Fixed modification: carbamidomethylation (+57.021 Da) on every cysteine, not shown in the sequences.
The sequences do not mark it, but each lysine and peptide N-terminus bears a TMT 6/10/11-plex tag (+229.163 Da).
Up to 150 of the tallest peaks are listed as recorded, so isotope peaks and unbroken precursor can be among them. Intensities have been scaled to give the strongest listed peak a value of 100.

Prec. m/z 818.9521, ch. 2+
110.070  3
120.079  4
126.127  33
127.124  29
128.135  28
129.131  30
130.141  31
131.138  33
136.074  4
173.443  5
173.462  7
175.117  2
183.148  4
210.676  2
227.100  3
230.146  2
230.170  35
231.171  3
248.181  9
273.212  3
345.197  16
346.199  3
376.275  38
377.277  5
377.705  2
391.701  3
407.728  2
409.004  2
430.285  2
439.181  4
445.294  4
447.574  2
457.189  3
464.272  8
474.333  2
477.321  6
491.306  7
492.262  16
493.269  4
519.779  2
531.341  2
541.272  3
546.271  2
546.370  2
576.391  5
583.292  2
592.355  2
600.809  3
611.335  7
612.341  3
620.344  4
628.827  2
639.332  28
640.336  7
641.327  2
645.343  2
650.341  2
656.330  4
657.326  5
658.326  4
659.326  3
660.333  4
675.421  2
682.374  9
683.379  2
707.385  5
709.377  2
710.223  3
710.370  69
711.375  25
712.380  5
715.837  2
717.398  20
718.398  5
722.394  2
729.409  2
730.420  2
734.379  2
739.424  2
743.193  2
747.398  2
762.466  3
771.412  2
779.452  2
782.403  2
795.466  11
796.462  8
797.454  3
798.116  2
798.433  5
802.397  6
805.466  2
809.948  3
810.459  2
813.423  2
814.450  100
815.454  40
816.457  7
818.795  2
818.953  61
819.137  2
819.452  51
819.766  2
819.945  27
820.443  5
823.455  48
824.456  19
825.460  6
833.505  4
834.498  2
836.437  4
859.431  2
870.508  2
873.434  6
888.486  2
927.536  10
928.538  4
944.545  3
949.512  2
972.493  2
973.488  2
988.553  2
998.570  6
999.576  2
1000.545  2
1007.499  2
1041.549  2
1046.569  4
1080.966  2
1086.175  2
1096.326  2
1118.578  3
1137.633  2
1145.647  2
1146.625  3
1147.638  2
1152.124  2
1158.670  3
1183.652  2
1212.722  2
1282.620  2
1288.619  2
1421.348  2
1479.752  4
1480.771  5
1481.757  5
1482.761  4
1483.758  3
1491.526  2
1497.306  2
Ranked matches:
  DFFALPPEDK | 0.99
Monoisotopic mass: 1635.8914 Da; Precursor error: -1.1 ppm; Matched intensity: 73%; Bond coverage: 9 of 9; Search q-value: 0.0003; Neutral mass: 1635.890 Da
Fragment assignments: 376.275: y1; 491.306: y2; 620.344: y3; 717.398: y4; 814.450: y5; 407.728: y5^2; 927.536: y6; 464.272: y6^2; 998.570: y7; 1145.647: y8; 345.197: b1; 492.262: b2; 639.332: b3; 710.370: b4; 823.455: b5; 611.335: a3; 682.374: a4; 809.948: prec-H2O^2; 818.953: prec^2; 227.100: int(PE); 439.181: int(PPED); 120.079: imm. F; 230.170: cleaved tag; 126.127: reporter; 127.124: reporter; 128.135: reporter; 129.131: reporter; 130.141: reporter; 131.138: reporter; 231.171: cleaved tag iso1; 346.199: b1 iso1; 377.277: y1 iso1; 493.269: b2 iso1; 612.341: a3 iso1; 640.336: b3 iso1; 683.379: a4 iso1; 711.375: b4 iso1; 712.380: b4 iso2; 718.398: y4 iso1; 815.454: y5 iso1; 816.457: y5 iso2; 819.452: prec^2 iso1; 824.456: b5 iso1; 825.460: b5 iso2; 928.538: y6 iso1; 999.576: y7 iso1

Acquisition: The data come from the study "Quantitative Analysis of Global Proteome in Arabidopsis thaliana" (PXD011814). Sample species: Arabidopsis thaliana. Experimental condition: material: seedling. Digest: trypsin. MS2 spectra: HCD, acquired on Q Exactive.